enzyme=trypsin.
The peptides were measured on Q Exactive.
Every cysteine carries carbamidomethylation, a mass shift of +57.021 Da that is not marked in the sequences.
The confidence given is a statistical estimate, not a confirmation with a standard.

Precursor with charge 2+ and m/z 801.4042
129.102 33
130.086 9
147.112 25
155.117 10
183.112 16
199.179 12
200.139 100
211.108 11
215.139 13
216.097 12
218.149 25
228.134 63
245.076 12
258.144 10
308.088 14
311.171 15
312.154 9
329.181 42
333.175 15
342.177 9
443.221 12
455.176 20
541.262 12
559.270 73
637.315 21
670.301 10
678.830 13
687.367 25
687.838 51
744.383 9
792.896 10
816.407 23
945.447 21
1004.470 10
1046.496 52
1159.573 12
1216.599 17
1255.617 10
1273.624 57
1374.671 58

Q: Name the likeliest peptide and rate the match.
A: NLTGGLTEEKPEGEK (confidence 99%)

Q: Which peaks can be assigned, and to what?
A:
m/z 129.102: y1-H2O+
m/z 130.086: y1-NH3+
m/z 147.112: y1+
m/z 200.139: a2+
m/z 211.108: b2-NH3+
m/z 215.139: LT internal
m/z 216.097: TGG internal
m/z 228.134: b2+
m/z 258.144: y2-H2O+
m/z 311.171: b3-H2O+
m/z 312.154: b3-NH3+
m/z 329.181: b3+
m/z 333.175: y3+
m/z 443.221: b5+
m/z 541.262: y5-H2O+
m/z 559.270: y5+
m/z 637.315: y12++
m/z 678.830: y13-H2O++
m/z 687.367: y6+
m/z 687.838: y13++
m/z 744.383: y14++
m/z 816.407: y7+
m/z 945.447: y8+
m/z 1046.496: y9+
m/z 1159.573: y10+
m/z 1216.599: y11+
m/z 1255.617: y12-H2O+
m/z 1273.624: y12+
m/z 1374.671: y13+

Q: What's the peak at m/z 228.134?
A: That peak, m/z 228.134, is b2+: the first 2 residues (NL), charge 1+.